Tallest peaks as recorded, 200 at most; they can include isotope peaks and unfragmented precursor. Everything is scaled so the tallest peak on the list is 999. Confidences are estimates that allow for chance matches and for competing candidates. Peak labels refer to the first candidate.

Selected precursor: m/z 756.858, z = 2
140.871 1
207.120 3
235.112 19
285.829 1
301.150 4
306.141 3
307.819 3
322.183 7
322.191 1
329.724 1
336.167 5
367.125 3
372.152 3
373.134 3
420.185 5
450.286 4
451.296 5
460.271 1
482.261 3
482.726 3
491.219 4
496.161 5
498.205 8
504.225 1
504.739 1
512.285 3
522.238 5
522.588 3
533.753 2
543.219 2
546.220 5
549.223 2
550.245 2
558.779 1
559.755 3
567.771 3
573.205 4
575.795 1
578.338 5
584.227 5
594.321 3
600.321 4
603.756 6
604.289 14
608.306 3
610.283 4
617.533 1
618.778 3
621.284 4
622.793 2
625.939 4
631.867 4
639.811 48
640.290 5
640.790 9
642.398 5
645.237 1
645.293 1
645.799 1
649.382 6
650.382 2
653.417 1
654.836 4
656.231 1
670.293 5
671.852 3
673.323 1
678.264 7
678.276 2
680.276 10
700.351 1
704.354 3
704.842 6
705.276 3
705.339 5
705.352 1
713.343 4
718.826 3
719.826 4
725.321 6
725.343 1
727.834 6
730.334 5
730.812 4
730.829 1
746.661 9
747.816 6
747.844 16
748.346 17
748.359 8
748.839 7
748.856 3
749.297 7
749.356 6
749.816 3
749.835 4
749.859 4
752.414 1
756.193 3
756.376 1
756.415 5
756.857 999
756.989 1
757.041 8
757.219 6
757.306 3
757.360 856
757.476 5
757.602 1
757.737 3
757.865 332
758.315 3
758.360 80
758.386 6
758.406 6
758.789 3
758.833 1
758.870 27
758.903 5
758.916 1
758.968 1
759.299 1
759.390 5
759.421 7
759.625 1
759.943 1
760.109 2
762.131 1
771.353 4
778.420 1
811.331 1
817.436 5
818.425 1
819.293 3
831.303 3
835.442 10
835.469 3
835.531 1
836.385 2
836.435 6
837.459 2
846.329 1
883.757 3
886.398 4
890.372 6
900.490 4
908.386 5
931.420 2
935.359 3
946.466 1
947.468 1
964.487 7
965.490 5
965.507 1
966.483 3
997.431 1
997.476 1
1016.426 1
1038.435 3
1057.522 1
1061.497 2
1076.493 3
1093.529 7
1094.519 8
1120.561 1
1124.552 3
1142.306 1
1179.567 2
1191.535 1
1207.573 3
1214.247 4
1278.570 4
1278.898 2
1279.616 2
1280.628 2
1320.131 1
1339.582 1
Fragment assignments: 322.183 y2 +FR, 450.286 y3 +K, 578.338 y4 +Q, 649.382 y5 +A, 778.420 y6 +E, 835.442 y7 +G, 964.487 y8 +E, 1093.529 y9 +E, 1207.573 y10 +N, 604.289 y10 2+, 639.811 y11 2+ +A, 713.343 y12 2+ +F, 235.112 b2 +SF, 306.141 b3 +A, 420.185 b4 +N, 549.223 b5 +E, 678.276 b6 +E, 935.359 b9 +GEA, 1191.535 b11 +QK, 817.436 y7-H2O, 818.425 y7-NH3, 946.466 y8-H2O, 1076.493 y9-NH3, 704.842 y12-NH3 2+, 846.329 b8-H2O, 747.844 parent-H2O 2+, 748.346 parent-NH3 2+, 756.857 parent 2+, 373.134 int. NEE, 650.382 y5 isotope, 705.339 y12-NH3 2+ isotope, 947.468 y8-H2O isotope, 965.490 y8 isotope
Rank 1: SFANEEGEAQKFR
Certainty: 99%
Could also be: nothing close
PTMs: none
Molecular formula: C65H97N19O23
Matched intensity: 41%
Bonds covered: 11 of 12
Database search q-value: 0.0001
Protein: Antigen peptide transporter 1 (TAP1, A6QPZ6)
Location: 379-391

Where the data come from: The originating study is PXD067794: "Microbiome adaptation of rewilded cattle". Species sampled: Bos taurus. Experimental condition: material: feces; setting: rewilded free-ranging herd, forest and coastal foraging; extract: microbial cell protein, in-gel tryptic digest. The digestion used trypsin. What were the spectra measured on? timsTOF Pro.